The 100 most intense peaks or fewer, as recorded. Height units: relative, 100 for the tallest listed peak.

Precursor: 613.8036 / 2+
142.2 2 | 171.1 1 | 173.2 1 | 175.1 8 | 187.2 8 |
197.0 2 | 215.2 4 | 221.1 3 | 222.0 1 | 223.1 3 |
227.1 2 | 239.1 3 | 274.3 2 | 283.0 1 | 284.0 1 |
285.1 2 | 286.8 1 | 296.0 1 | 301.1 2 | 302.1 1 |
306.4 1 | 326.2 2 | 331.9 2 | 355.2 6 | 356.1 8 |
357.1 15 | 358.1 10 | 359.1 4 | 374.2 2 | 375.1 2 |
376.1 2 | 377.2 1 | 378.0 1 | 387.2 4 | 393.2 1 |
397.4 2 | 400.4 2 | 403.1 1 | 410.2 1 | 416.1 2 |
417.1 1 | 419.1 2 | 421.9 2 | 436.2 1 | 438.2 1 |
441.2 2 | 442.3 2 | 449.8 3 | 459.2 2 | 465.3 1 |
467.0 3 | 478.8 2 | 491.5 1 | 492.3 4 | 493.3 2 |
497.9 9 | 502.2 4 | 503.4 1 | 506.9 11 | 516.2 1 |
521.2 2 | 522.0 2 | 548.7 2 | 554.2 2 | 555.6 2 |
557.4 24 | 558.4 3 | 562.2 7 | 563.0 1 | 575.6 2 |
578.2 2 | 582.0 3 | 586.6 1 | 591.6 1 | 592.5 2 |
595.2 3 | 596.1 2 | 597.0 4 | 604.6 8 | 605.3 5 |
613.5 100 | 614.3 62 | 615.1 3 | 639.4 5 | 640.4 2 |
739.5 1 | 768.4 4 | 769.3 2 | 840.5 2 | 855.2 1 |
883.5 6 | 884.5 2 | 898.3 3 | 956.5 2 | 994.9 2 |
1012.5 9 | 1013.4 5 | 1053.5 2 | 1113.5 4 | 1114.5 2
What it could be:
1. LTEDEHDIVR, very strong
Formula: C51H83N15O20
Monoisotopic mass: 1225.5939 Da
Error: -1.0 ppm
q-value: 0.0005
Organism: Ruminiclostridium cellulolyticum
Precursor neutral mass: 1225.593 Da
Matched peaks: 557.4 y9^2; 506.9 y8^2; 1012.5 y8; 497.9 y8-18^2; 187.2 a2; 175.1 y1; 604.6 parent-18^2; 883.5 y7; 639.4 y5; 1013.4 y8 isotope; 502.2 y4; 1113.5 y9; 768.4 y6; 215.2 b2; 387.2 y3; 442.3 y7^2; 640.4 y5 isotope; 884.5 y7 isotope; 769.3 y6 isotope; 1114.5 y9 isotope; 326.2 b3-18; 441.2 b4-18; 274.3 y2; 459.2 b4; 503.4 y4 isotope

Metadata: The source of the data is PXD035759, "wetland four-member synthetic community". Protease for the digest: trypsin. Data were collected with HCD fragmentation on LTQ Orbitrap Elite. Fragment tolerance: 0.5 m/z.